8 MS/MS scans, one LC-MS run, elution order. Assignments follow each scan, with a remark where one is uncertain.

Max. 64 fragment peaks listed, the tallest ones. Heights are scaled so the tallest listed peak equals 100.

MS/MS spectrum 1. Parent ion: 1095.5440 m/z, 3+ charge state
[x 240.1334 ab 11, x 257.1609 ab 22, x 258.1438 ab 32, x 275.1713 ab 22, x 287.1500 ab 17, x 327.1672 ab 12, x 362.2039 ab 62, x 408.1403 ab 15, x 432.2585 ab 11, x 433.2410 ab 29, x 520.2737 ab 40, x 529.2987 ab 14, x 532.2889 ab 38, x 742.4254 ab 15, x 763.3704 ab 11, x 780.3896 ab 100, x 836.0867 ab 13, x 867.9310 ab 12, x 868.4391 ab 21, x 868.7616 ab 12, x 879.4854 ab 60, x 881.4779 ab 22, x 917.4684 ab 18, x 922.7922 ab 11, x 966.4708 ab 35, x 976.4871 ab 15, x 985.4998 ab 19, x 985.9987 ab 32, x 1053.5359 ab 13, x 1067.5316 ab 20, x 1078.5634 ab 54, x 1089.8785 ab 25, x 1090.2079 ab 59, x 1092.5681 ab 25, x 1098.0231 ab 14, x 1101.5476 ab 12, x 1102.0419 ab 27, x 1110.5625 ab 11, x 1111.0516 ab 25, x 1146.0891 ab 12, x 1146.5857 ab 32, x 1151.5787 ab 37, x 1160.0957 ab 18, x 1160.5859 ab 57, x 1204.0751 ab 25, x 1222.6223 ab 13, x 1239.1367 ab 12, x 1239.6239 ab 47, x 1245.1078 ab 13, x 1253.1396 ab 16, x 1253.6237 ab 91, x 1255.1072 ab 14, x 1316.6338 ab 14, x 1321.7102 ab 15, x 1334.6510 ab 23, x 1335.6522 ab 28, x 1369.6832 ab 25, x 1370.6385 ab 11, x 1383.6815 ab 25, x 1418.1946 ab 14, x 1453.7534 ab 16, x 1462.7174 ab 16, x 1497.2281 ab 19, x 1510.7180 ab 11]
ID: FRVEPLHPDQDQTLVH[+57.0215]YSVWPYSASQK
Confidence: favoured, 70%
Ion assignments: y2-H2O at 257.1609; y2-NH3 at 258.1438; y2 at 275.1713; b2-NH3 at 287.1500; y3 at 362.2039; y4 at 433.2410; y5 at 520.2737; b4 at 532.2889; b6 at 742.4254; y7-NH3 at 763.3704; y7 at 780.3896; b7 at 879.4854; y8 at 966.4708; b16-H2O++ at 976.4871; b16++ at 985.4998; b16++ isotope at 985.9987; prec-NH3+++ at 1089.8785; prec-NH3+++ isotope at 1090.2079; b18-H2O++ at 1101.5476; b18-NH3++ at 1102.0419; b19-NH3++ at 1151.5787; b11-H2O at 1316.6338; b11 at 1334.6510; b11 isotope at 1335.6522; b23-NH3++ at 1418.1946; b12 at 1462.7174; b25-NH3++ at 1497.2281

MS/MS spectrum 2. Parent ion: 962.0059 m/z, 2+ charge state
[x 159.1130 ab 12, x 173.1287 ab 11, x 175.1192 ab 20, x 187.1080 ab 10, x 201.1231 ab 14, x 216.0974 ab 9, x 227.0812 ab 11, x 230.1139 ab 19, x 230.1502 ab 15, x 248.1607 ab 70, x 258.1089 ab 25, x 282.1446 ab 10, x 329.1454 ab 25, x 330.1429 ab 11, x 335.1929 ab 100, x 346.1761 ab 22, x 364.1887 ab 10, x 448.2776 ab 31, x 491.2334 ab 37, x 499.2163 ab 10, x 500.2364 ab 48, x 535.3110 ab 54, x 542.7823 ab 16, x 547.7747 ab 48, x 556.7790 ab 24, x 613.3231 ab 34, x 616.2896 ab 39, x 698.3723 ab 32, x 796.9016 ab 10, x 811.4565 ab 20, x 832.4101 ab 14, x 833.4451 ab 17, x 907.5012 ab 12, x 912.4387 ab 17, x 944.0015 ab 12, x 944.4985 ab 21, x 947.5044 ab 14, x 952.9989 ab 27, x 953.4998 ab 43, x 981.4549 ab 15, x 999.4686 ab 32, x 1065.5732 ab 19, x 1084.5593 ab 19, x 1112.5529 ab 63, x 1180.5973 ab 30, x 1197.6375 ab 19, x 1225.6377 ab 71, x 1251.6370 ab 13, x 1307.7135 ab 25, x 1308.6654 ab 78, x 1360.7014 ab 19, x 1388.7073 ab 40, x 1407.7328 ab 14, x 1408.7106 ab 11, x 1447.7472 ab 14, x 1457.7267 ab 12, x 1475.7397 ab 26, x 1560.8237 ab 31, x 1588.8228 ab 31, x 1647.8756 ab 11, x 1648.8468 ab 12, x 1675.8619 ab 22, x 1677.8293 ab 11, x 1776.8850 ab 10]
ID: [+57.0215]-AEAMRPAQSILYSLSTK
Confidence: outside chance, 35%
Alternatives: AE[+57.0215]AMRPAQSILYSLSTK (outside chance, 30%)
Ion assignments, assuming the first: int. SI-CO at 173.1287; int. SI at 201.1231; int. QS at 216.0974; a2 at 230.1139; y2-H2O at 230.1502; y2 at 248.1607; b2 at 258.1089; b3 at 329.1454; y3 at 335.1929; int. LYS-H2O at 346.1761; int. LYS at 364.1887; y4 at 448.2776; b9-H2O++ at 491.2334; b9++ at 500.2364; y5 at 535.3110; b10-H2O++ at 547.7747; b10++ at 556.7790; b11++ at 613.3231; b5 at 616.2896; y6 at 698.3723; y7 at 811.4565; y15++ at 833.4451; b8 at 912.4387; prec-H2O++ at 952.9989; prec-NH3++ at 953.4998; b9-H2O at 981.4549; b9 at 999.4686; a10 at 1084.5593; b10 at 1112.5529; a11 at 1197.6375; b11 at 1225.6377; y12 at 1307.7135; a12 at 1360.7014; b12 at 1388.7073; a13 at 1447.7472; b13-H2O at 1457.7267; b13 at 1475.7397; a14 at 1560.8237; b14 at 1588.8228; y15-H2O at 1647.8756; b15 at 1675.8619; b16 at 1776.8850

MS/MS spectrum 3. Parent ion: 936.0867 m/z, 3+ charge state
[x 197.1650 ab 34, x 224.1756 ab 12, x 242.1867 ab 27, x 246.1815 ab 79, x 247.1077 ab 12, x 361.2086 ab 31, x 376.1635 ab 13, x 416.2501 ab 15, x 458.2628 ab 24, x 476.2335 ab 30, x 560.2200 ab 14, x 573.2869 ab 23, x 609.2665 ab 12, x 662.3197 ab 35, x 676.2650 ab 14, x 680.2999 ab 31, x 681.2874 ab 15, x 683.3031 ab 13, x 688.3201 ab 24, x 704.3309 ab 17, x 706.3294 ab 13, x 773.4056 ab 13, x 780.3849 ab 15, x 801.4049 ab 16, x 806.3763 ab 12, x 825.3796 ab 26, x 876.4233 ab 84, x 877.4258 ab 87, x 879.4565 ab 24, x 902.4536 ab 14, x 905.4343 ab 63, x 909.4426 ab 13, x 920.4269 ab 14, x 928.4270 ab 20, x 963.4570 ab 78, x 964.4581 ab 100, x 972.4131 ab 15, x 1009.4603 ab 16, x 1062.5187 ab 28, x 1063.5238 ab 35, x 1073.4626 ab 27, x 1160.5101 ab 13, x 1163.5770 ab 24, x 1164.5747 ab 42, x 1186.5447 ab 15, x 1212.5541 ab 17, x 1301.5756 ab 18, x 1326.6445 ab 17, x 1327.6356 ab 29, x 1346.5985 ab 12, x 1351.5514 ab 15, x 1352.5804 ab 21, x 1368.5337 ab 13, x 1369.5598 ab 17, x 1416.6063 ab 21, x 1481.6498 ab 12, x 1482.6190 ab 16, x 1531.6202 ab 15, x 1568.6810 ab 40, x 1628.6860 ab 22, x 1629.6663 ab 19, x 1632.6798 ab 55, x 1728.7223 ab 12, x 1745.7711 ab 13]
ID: KMETDVTGDC[+57.0215]ETLYTVSPVASEW[+31.9898]R
Confidence: uncertain, 40%
Ion assignments: y2-NH3 at 376.1635; b10-H2O++ at 560.2200; y10-H2O++ at 573.2869; y4 at 609.2665; y5 at 680.2999; b6 at 704.3309; y7 at 876.4233; y7 isotope at 877.4258; y8 at 963.4570; y9 at 1062.5187; y9 isotope at 1063.5238; y10 at 1163.5770; y11 at 1326.6445

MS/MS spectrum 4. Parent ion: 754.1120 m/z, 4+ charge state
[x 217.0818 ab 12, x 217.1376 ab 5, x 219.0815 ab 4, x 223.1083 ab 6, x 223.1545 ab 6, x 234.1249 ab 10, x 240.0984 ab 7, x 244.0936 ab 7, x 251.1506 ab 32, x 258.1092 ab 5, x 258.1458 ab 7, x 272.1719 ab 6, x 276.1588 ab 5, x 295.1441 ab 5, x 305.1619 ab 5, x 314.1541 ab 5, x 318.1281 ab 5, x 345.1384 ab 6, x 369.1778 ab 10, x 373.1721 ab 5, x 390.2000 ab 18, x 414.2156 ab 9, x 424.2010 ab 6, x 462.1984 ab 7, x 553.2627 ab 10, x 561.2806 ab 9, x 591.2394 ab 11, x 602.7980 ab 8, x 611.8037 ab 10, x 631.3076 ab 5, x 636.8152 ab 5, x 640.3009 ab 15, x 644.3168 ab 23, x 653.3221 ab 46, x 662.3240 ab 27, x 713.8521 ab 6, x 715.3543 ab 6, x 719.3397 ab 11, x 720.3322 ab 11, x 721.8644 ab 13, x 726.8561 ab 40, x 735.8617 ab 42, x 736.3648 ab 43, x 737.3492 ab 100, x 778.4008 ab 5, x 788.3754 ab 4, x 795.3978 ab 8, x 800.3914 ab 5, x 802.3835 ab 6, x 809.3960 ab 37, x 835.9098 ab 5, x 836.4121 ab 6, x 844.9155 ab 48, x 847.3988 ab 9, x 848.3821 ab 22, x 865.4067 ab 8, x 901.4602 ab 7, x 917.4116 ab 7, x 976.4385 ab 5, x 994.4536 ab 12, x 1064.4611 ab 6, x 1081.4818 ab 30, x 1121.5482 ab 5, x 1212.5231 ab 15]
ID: LHYIGH[+57.0215]SQGATTFFALMSEQPSYNEK
Confidence: favoured, 70%
Ion assignments: int. SE at 217.0818; int. MS at 219.0815; a2 at 223.1545; int. EQ-H2O at 240.0984; int. NE at 244.0936; b2 at 251.1506; int. EQ at 258.1092; y2-H2O at 258.1458; y2 at 276.1588; int. FF at 295.1441; int. SEQ at 345.1384; y6++ at 369.1778; y3-NH3 at 373.1721; y3 at 390.2000; b3 at 414.2156; y7-H2O++ at 424.2010; int. PSYN at 462.1984; y4 at 553.2627; b10++ at 561.2806; int. PSYNE at 591.2394; b11-H2O++ at 602.7980; b11++ at 611.8037; y5 at 640.3009; b12-H2O++ at 653.3221; b12++ at 662.3240; y6-H2O at 719.3397; b13-H2O++ at 726.8561; b13++ at 735.8617; b13++ isotope at 736.3648; y6 at 737.3492; b6 at 778.4008; b14-H2O++ at 800.3914; b14++ at 809.3960; b15-H2O++ at 835.9098; b15-H2O++ isotope at 836.4121; b15++ at 844.9155; y7-H2O at 847.3988; y7-NH3 at 848.3821; y7 at 865.4067; b16++ at 901.4602; y8-H2O at 976.4385; y8 at 994.4536; y9-NH3 at 1064.4611; y9 at 1081.4818; b10 at 1121.5482; y10 at 1212.5231

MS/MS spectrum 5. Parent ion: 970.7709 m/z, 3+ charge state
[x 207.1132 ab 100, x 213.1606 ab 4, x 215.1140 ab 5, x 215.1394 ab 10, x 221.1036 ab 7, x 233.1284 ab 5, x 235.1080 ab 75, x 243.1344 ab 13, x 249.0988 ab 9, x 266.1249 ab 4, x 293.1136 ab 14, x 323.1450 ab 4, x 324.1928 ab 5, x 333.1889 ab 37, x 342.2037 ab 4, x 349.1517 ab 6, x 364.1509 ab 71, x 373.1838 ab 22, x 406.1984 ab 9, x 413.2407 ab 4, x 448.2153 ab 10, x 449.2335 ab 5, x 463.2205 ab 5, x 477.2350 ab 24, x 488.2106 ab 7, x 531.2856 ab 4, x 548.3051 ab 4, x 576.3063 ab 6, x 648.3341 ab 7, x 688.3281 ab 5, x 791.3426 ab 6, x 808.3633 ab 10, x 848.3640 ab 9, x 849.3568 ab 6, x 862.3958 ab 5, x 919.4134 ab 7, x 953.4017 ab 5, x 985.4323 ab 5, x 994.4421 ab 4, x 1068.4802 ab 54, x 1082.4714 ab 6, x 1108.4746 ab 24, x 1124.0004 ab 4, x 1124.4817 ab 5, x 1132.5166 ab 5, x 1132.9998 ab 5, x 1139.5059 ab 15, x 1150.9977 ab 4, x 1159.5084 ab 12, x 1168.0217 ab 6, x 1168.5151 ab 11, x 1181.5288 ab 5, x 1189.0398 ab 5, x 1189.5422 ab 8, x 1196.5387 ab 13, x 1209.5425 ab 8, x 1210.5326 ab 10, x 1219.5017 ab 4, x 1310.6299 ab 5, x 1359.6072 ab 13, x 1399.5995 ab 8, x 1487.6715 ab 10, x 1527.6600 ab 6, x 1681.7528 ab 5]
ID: AYELVANYFTGH[+57.0215]QYQPYC[+57.0215]SIDGTR
Confidence: outside chance, 35%
Ion assignments: a2 at 207.1132; int. LV at 213.1606; int. EL-CO at 215.1394; b2 at 235.1080; int. EL at 243.1344; int. YE at 293.1136; int. H[+57.0215]Q at 323.1450; int. ELV-H2O at 324.1928; y3 at 333.1889; int. ELV at 342.2037; int. ANY at 349.1517; b3 at 364.1509; int. YEL at 406.1984; int. ELVA at 413.2407; y4 at 448.2153; b4 at 477.2350; a5 at 548.3051; b5 at 576.3063; y6 at 648.3341; y7-NH3 at 791.3426; y7 at 808.3633; y16-NH3++ at 985.4323; y9 at 1068.4802; y19-NH3++ at 1159.5084; y19++ at 1168.0217; y19++ isotope at 1168.5151; y10 at 1196.5387; y11 at 1359.6072; y12 at 1487.6715; y13 at 1681.7528

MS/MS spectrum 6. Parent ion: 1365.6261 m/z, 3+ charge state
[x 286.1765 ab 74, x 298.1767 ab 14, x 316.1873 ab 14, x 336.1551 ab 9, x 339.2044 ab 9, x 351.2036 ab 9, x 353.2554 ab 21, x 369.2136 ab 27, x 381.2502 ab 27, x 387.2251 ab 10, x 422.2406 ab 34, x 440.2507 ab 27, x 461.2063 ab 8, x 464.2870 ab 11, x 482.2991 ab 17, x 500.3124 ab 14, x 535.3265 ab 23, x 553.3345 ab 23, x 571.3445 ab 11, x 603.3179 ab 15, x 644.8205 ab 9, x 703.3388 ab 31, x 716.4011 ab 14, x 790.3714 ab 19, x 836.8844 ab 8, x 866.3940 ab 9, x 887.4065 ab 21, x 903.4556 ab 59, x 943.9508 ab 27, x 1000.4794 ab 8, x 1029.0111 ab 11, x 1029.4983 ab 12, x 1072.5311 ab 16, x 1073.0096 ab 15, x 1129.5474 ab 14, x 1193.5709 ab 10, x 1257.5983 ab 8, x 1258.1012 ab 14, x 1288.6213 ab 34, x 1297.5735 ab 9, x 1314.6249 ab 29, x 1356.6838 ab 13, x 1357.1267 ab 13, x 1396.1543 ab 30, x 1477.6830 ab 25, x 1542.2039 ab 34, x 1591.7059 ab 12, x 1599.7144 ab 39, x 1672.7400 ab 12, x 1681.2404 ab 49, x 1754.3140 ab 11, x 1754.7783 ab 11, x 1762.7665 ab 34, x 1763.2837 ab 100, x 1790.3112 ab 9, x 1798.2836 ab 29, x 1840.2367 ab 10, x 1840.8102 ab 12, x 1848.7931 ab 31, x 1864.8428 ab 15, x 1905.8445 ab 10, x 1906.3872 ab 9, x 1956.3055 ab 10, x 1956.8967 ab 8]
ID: ALTITAYYDEYYNQQNSGILTD[-18.0106]ATDRNDLSPNSETR
Confidence: outside chance, 30%
Alternatives: ALTITAYYDEYYNQQNSGILTDATD[-18.0106]RNDLSPNSETR (outside chance, 30%); ALTITAYYDEYYNQQNSGILTDAT[-18.0106]DRNDLSPNSETR (outside chance, 20%)
Ion assignments, assuming the first: b3 at 286.1765; int. LSP at 298.1767; int. TIT at 316.1873; int. TAY at 336.1551; b4-H2O at 381.2502; int. TITA at 387.2251; b5-H2O at 482.2991; b5 at 500.3124; b6-H2O at 553.3345; b6 at 571.3445; y11++ at 644.8205; y6 at 703.3388; b7-H2O at 716.4011; y7 at 790.3714; y15++ at 836.8844; y16++ at 887.4065; y8 at 903.4556; y17++ at 943.9508; y18++ at 1000.4794; y19++ at 1029.0111; y20++ at 1072.5311; y21++ at 1129.5474; y22++ at 1193.5709; y23++ at 1257.5983; y23++ isotope at 1258.1012; y11 at 1288.6213; y24++ at 1314.6249; y25++ at 1396.1543; y26++ at 1477.6830; y27++ at 1542.2039; y28++ at 1599.7144; y15 at 1672.7400; y29++ at 1681.2404; y30++ at 1762.7665; y31++ at 1798.2836; y32++ at 1848.7931

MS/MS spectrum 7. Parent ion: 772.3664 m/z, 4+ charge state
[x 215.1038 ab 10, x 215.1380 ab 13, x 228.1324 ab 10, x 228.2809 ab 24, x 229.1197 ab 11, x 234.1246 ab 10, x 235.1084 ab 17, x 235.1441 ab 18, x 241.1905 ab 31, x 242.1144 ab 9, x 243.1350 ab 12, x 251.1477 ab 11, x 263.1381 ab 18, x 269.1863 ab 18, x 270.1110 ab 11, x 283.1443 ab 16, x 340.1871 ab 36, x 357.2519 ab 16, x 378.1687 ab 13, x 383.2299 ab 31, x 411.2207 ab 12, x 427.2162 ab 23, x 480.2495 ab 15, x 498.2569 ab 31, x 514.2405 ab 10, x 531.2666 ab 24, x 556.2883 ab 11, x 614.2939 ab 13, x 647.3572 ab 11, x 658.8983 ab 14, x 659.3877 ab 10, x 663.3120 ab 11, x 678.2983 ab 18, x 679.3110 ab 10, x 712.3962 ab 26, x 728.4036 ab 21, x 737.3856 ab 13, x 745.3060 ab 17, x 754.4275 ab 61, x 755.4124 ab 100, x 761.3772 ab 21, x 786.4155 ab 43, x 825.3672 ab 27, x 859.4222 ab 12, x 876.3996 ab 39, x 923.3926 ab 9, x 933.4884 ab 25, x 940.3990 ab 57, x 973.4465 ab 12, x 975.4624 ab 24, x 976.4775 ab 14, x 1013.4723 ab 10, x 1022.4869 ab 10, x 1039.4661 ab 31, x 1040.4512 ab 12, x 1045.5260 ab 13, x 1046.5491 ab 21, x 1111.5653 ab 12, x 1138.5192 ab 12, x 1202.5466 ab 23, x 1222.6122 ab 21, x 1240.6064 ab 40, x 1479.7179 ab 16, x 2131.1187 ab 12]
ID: [+42.0106]-LLNIKNDEEEPLEASFYVDFM[+15.9949]NNQR
Confidence: outside chance, 35%
Ion assignments: a2 at 241.1905; b2 at 269.1863; int. EPL at 340.1871; int. YVD at 378.1687; b3 at 383.2299; int. PLEAS at 498.2569; y4-NH3 at 514.2405; y4 at 531.2666; b9++ at 556.2883; y5 at 678.2983; y6 at 825.3672; y7-CH4SO at 876.3996; y7 at 940.3990; y8-CH4SO at 975.4624; y8 at 1039.4661; b9 at 1111.5653; y9 at 1202.5466; b10-H2O at 1222.6122; b10 at 1240.6064

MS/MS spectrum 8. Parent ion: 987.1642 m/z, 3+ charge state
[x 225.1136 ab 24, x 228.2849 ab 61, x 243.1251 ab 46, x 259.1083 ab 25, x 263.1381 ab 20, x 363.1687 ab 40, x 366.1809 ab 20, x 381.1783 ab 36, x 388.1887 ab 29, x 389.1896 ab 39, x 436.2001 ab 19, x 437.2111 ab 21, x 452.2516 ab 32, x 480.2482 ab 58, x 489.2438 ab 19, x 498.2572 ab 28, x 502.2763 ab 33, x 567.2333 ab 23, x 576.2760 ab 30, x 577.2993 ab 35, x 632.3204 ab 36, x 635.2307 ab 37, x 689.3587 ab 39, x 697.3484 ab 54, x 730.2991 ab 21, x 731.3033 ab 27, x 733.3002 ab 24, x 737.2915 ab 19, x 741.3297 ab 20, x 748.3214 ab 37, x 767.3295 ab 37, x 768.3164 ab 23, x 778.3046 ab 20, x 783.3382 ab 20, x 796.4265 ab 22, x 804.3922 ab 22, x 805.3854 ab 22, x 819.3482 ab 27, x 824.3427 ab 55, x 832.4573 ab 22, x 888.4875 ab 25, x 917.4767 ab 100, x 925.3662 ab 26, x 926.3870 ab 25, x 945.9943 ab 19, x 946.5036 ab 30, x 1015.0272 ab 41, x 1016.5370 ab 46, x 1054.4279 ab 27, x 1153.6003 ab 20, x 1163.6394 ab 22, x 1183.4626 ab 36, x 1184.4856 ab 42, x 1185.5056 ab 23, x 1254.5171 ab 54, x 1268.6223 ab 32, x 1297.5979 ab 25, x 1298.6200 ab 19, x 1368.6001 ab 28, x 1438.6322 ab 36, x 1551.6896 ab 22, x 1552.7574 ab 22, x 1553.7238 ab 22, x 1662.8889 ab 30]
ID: [+42.0106]-FSNDEIALHDLPAIIDHVLDISGQER
Confidence: probable, 90%
Calculated monoisotopic mass: 2958.4723 Da
Error: -0.5 ppm
Backbone bonds with an ion: 14 of 25
Source protein: Egg-specific protein (693022, Q17219)
Ion assignments: b2-H2O at 259.1083; a3 at 363.1687; int. LHD at 366.1809; y4 at 489.2438; y5 at 576.2760; y10++ at 577.2993; b5 at 635.2307; y6 at 689.3587; b6-H2O at 730.2991; b6 at 748.3214; y7 at 804.3922; b7 at 819.3482; y16++ at 888.4875; y8 at 917.4767; y17++ at 945.9943; y17++ isotope at 946.5036; y9 at 1016.5370; y10 at 1153.6003; y11 at 1268.6223; b11 at 1297.5979; y15 at 1662.8889

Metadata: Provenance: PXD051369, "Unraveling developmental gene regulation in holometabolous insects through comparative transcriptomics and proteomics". The material is from Bombyx mori. Experimental condition: material: whole animal; time: egg, freshly laid (white); stage: egg. Cleavage enzyme: trypsin. Precursors were fragmented using HCD; instrument: Orbitrap Exploris 480.